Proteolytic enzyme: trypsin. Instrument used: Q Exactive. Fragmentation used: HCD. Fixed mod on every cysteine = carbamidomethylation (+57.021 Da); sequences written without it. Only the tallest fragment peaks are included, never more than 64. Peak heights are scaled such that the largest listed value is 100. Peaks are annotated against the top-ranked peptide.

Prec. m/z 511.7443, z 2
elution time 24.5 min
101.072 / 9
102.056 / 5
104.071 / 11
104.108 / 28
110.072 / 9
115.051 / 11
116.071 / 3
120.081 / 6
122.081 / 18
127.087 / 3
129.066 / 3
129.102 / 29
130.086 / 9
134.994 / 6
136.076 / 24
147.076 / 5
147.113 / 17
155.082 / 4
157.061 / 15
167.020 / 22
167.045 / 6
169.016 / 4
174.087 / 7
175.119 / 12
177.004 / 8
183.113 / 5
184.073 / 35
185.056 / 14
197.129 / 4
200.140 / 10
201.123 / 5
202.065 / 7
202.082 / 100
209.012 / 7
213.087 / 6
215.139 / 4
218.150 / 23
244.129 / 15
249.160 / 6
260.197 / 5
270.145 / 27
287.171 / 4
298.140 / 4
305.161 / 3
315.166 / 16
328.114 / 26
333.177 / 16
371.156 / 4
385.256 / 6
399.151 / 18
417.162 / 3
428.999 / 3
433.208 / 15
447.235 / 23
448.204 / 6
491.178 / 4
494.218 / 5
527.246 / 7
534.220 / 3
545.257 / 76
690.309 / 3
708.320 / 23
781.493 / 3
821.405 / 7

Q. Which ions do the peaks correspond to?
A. y1 +K = 147.113; y2 +A = 218.150; y3 +D = 333.177; y4 +D = 448.204; y5 +P = 545.257; y6 +Y = 708.320; y7 +L = 821.405; b2 +SN = 202.082; b3 +L = 315.166; b6 +YPD = 690.309; y1-18 = 129.102; y1-17 = 130.086; y2-18 = 200.140; y2-17 = 201.123; y5-18 = 527.246; b2-18 = 184.073; b2-17 = 185.056; b3-17 = 298.140; a2 = 174.087; a3 = 287.171; internal PD = 213.087; internal PDD = 328.114; internal PDDA = 399.151; internal YPDD = 491.178; immonium Y = 136.076

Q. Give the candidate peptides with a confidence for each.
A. SNLYPDDAK [0.99]